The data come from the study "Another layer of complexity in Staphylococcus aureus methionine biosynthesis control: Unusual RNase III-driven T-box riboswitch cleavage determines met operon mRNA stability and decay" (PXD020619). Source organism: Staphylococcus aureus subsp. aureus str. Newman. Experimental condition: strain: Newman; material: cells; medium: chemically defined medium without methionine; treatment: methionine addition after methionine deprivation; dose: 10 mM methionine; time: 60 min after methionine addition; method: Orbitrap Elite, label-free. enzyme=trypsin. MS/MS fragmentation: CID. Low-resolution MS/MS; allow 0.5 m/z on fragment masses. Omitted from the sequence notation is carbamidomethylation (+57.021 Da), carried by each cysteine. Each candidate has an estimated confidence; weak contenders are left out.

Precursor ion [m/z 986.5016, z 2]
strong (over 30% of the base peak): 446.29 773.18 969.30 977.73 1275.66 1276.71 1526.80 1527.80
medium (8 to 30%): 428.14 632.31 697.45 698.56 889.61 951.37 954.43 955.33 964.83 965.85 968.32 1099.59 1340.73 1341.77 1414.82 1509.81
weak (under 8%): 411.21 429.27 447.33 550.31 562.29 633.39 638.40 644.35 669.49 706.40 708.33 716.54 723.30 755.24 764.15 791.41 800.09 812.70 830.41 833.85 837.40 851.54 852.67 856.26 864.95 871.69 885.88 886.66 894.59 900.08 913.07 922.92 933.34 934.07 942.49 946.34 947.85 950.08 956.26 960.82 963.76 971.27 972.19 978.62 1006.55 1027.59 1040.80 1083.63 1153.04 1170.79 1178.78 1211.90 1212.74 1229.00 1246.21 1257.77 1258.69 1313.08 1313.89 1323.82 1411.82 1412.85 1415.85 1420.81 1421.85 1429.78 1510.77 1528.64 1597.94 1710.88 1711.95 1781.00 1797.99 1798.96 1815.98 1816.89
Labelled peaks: {"1526.80": "b15", "1275.66": "y13", "773.18": "y15++", "446.29": "y4", "1527.80": "b15 M+1", "1276.71": "y13 M+1", "977.73": "precursor-H2O++", "1340.73": "b13", "697.45": "b6", "632.31": "y6", "951.37": "y18++", "1509.81": "b15-NH3", "1341.77": "b13 M+1", "1414.82": "y14-NH3", "698.56": "b6 M+1", "428.14": "b4", "889.61": "y9", "1597.94": "b16", "1710.88": "b17", "447.33": "y4 M+1", "1411.82": "b14", "1797.99": "b18", "1781.00": "b18-NH3", "1711.95": "b17 M+1", "1083.63": "b10", "1258.69": "y13-NH3", "633.39": "y6 M+1", "638.40": "y13++", "1415.85": "y14-NH3 M+1", "851.54": "b8", "1798.96": "b18 M+1", "669.49": "a6", "411.21": "b4-NH3", "1510.77": "b15-NH3 M+1", "1412.85": "b14 M+1"}
Candidates:
1) AINEIRPGMTGAEADAISR, 0.99
Calculated mass: 1970.9844 Da
Mass error: +2.2 ppm
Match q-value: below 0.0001
Neutral mass: 1970.989 Da
Order not fixed by the main ion series: I2-E4, I5-R6, P7-G8, M9-T10, G11-E13